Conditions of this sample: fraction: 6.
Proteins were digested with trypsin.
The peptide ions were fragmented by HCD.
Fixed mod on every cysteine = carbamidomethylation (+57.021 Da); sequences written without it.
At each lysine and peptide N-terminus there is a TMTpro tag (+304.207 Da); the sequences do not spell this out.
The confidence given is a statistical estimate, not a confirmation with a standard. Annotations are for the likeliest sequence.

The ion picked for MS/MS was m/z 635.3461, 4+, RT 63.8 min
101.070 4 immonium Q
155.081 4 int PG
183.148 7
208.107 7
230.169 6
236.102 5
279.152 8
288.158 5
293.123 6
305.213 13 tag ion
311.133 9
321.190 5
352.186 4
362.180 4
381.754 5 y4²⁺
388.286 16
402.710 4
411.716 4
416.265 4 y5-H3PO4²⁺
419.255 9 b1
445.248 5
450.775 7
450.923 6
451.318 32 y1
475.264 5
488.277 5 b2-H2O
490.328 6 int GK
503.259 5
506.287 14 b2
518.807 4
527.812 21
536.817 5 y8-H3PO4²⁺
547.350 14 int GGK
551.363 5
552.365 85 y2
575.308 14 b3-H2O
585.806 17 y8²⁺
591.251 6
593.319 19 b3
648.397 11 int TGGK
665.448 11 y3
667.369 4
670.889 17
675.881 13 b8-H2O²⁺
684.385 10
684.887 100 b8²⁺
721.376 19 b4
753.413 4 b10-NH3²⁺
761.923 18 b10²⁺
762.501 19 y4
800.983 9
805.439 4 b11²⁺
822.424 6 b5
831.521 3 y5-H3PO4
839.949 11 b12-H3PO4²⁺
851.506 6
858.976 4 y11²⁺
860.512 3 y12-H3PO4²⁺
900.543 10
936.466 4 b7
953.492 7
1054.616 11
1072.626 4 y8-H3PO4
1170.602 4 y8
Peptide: NSSQTGGKPGSS[Phospho]PITK
Confidence: very high
Other candidates: nothing close
Molecular formula: C87[13C]21H184N23[15N]6O37P
Backbone bonds with an ion: 13 of 15
Order taken from the database: P9-G10